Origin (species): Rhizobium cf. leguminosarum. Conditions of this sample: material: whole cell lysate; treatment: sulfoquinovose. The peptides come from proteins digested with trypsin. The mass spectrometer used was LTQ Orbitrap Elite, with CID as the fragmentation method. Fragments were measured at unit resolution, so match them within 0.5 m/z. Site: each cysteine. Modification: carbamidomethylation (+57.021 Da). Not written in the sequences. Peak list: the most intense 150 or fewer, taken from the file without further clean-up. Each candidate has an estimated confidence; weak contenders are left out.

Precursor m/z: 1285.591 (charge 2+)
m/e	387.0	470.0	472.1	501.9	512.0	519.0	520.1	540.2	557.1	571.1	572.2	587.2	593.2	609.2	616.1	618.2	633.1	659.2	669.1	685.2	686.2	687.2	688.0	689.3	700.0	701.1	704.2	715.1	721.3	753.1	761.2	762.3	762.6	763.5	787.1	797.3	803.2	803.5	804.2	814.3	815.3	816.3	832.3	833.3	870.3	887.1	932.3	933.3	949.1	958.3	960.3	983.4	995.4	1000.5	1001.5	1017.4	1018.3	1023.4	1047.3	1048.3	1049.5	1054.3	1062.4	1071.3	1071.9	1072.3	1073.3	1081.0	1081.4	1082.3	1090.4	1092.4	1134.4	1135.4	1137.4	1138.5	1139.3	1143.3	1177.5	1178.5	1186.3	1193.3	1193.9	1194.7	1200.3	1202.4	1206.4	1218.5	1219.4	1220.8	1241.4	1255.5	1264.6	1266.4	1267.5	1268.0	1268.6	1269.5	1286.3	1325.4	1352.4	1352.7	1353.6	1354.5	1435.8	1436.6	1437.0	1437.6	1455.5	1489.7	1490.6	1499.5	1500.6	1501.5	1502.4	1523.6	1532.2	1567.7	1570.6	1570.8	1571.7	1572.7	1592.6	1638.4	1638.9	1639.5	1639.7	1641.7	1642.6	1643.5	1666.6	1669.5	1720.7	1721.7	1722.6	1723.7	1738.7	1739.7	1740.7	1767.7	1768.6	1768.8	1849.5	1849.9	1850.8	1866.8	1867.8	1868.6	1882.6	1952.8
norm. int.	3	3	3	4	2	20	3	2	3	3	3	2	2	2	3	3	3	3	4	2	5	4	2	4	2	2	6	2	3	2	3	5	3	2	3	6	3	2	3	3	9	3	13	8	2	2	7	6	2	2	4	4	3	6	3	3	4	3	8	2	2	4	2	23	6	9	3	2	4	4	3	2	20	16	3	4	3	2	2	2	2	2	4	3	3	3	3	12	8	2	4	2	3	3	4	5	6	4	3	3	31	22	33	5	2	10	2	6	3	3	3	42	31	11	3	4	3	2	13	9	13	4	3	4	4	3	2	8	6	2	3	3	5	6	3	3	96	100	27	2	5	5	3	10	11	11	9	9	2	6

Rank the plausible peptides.
1) LAEDQFQPAAFAFSDENAVWADK - 99%

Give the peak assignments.
y16 iso1	1739.7
y16	1738.7
y13	1499.5
y12	1352.4
y13 iso1	1500.6
b10	1071.3
y4	519.0
y10	1134.4
y10 iso1	1135.4
b7	832.3
y14	1570.6
b11	1218.5
y17	1866.8
b13	1436.6
y17 iso1	1867.8
b7-NH3	815.3
y9	1047.3
b7 iso1	833.3
y15	1641.7
b11 iso1	1219.4
y8	932.3
b6	704.2
b9	1000.5
y16-NH3	1721.7
b18	1952.8
y15 iso1	1642.6
b6-H2O	686.2
y16-H2O	1720.7
b14	1523.6
y6	689.3
b9-NH3	983.4
y5	618.2
b7-NH3 iso1	816.3
y16-NH3 iso1	1722.6
b7-H2O	814.3
b5	557.1
b9 iso1	1001.5
y4 iso1	520.1
y7	803.2
b16	1767.7
b5-NH3	540.2
y9 iso1	1048.3